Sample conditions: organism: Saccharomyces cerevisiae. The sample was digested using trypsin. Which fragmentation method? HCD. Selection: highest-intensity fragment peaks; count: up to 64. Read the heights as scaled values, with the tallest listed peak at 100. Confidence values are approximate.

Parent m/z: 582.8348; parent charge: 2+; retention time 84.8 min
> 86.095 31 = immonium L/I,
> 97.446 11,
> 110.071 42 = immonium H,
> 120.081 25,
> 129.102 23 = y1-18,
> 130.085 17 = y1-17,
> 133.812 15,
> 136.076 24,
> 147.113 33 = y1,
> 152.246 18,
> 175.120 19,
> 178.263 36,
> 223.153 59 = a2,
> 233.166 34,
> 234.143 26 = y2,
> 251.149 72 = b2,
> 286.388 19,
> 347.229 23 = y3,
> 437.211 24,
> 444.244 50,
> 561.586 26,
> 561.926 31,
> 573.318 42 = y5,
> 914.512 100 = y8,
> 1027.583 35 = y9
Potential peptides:
  HLLDLPEISK (firm)
Modified residues: none; Chemical formula: C53H89N13O16; Calculated monoisotopic mass: 1163.6550 Da; Error: +0.0 ppm; Bonds covered: 6 of 9; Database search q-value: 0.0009; Neutral mass: 1163.655 Da; Order taken from the database: L3-L5, P6-E7